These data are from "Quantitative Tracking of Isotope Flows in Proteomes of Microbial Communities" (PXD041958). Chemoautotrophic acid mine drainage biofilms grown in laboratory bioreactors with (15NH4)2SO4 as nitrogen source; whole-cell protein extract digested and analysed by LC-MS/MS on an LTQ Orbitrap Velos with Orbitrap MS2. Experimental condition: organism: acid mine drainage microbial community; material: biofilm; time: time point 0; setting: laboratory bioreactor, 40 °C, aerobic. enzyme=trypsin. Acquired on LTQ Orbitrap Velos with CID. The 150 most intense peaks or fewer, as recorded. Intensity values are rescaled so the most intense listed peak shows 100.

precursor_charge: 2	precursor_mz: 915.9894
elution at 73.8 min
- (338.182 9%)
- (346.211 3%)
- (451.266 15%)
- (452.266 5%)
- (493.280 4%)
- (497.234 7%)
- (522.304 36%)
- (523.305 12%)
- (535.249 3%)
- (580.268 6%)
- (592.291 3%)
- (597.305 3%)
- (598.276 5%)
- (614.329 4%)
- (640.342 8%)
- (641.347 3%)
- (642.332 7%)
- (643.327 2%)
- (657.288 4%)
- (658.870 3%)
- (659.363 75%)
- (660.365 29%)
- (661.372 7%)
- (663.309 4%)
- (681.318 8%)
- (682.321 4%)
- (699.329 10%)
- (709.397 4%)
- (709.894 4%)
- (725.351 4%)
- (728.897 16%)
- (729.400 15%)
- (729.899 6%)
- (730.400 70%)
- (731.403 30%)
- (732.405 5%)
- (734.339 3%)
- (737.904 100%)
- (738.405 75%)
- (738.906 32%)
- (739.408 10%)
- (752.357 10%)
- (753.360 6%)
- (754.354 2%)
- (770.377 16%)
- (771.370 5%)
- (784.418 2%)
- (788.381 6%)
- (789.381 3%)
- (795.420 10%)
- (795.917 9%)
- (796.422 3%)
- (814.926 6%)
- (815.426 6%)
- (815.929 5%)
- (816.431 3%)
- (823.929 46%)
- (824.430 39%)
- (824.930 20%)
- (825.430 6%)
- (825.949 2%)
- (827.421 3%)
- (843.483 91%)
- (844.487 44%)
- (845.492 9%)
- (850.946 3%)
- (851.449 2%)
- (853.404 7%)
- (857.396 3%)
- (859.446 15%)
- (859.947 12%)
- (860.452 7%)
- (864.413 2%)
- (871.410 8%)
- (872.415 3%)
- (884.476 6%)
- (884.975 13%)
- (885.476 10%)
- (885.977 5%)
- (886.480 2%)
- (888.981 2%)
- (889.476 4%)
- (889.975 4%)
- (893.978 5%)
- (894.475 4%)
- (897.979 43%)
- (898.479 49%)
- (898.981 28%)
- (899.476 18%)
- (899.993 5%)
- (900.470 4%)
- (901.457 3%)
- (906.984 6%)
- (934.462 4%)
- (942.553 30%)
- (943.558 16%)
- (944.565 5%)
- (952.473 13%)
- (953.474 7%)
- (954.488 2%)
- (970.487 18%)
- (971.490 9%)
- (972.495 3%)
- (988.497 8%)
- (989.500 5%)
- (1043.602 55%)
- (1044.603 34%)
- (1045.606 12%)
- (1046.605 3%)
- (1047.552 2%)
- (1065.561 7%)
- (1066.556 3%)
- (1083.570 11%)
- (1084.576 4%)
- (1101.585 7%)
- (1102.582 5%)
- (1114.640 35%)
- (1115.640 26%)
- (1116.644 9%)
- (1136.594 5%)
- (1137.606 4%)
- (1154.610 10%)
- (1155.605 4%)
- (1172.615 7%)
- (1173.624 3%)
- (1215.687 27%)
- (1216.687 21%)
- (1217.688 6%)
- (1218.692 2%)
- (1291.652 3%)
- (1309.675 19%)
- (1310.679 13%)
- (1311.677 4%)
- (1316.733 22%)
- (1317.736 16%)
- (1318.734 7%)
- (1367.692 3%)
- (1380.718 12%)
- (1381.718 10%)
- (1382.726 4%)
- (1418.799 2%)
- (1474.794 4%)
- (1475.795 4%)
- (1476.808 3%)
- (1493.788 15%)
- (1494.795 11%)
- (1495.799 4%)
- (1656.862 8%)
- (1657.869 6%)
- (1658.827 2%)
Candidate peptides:
1. IAGDGTTTATVLAHAIYR	very high, 99%
Elemental formula: C80H131N23O26
Error: +0.4 ppm
Bond coverage: 17 of 17
Precursor neutral mass: 1829.964 Da
Interpreted peaks:
338.182: y2
451.266: y3
452.266: y3 iso1
497.234: b6-H2O
522.304: y4
523.305: y4 iso1
642.332: y5-NH3
658.870: y12++
659.363: y5
660.365: y5 iso1
661.372: y5 iso2
699.329: b8-H2O
709.397: y13++
709.894: y13++ iso1
728.897: y14-H2O++
729.400: y14-H2O++ iso1
729.899: y14-H2O++ iso2
730.400: y6
731.403: y6 iso1
732.405: y6 iso2
737.904: y14++
738.405: y14++ iso1
738.906: y14++ iso2
739.408: y14++ iso3
788.381: b9
789.381: b9 iso1
795.420: y15++
795.917: y15++ iso1
796.422: y15++ iso2
814.926: y16-H2O++
815.426: y16-H2O++ iso1
815.929: y16-H2O++ iso2
816.431: y16-H2O++ iso3
823.929: y16++
824.430: y16++ iso1
824.930: y16++ iso2
825.430: y16++ iso3
843.483: y7
844.487: y7 iso1
845.492: y7 iso2
859.446: y17++
859.947: y17++ iso1
860.452: y17++ iso2
871.410: b10-H2O
872.415: b10-H2O iso1
906.984: parent-H2O++
942.553: y8
943.558: y8 iso1
944.565: y8 iso2
970.487: b11-H2O
971.490: b11-H2O iso1
972.495: b11-H2O iso2
988.497: b11
989.500: b11 iso1
1043.602: y9
1044.603: y9 iso1
1045.606: y9 iso2
1046.605: y9 iso3
1083.570: b12-H2O
1084.576: b12-H2O iso1
1101.585: b12
1102.582: b12 iso1
1114.640: y10
1115.640: y10 iso1
1116.644: y10 iso2
1154.610: b13-H2O
1155.605: b13-H2O iso1
1172.615: b13
1173.624: b13 iso1
1215.687: y11
1216.687: y11 iso1
1217.688: y11 iso2
1218.692: y11 iso3
1309.675: b14
1310.679: b14 iso1
1311.677: b14 iso2
1316.733: y12
1317.736: y12 iso1
1318.734: y12 iso2
1380.718: b15
1381.718: b15 iso1
1382.726: b15 iso2
1474.794: y14
1475.795: y14 iso1
1476.808: y14 iso2
1493.788: b16
1494.795: b16 iso1
1495.799: b16 iso2
1656.862: b17
1657.869: b17 iso1